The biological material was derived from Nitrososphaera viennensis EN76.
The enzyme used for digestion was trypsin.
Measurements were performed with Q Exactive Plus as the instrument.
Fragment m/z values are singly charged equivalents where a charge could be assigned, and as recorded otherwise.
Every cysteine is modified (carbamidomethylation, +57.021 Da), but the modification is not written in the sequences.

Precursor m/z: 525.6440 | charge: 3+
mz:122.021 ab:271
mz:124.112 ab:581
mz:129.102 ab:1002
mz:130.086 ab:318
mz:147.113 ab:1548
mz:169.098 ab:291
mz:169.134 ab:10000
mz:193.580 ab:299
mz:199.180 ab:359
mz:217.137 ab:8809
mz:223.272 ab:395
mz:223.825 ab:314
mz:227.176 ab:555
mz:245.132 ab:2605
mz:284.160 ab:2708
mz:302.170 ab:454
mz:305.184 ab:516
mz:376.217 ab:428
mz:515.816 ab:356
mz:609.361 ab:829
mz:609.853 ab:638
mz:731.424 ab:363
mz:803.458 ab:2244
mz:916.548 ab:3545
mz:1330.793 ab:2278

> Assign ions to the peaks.
147.113 is y1 | 305.184 is y3 | 376.217 is y4 | 803.458 is y8 | 916.548 is y9 | 609.361 is y12^2 | 1330.793 is y13 | 731.424 is y14^2 | 245.132 is b2 | 129.102 is y1-H2O | 130.086 is y1-NH3 | 217.137 is a2 | 199.180 is int. LI-CO | 227.176 is int. LI | 284.160 is int. LST-H2O | 302.170 is int. LST

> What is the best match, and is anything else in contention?
#1 LMLSTLIDKAIASAK | near certain

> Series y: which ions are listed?
y1, y3, y4, y8, y9, y12, y13 and y14.

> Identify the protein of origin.
Uncharacterized protein (NVIE_003980, A0A060HLY3), residues 73 to 87.